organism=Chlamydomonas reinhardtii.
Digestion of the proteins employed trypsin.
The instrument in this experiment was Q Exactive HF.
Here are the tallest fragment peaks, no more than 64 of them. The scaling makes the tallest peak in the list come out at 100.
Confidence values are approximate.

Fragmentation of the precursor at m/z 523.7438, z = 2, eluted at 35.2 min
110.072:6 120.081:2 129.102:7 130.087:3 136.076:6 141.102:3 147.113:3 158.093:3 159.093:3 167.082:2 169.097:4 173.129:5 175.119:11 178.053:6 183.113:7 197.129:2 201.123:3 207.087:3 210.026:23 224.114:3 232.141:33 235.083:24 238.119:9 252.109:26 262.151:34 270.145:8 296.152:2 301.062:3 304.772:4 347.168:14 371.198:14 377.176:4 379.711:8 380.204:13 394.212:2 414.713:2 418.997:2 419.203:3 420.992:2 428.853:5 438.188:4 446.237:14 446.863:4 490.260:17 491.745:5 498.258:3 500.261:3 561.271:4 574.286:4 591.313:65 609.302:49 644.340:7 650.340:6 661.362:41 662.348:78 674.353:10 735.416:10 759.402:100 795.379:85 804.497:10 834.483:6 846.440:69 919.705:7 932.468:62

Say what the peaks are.
y_1 +R = 175.119; y_2 +G = 232.141; y_3 +N[+0.9840] = 347.168; y_4 +V = 446.237; y_5 +Y = 609.302; y_6 +W = 795.379; b_2 +NH = 252.109; b_3 +W = 438.188; y_1-NH3 = 158.093; b_2-NH3 = 235.083; a_2 = 224.114; imm H = 110.072; imm Y = 136.076; imm W = 159.093

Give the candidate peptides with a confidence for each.
NHWYVN[+0.9840]GR (confident, 99%)

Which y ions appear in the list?
y1, y2, y3, y4, y5 and y6.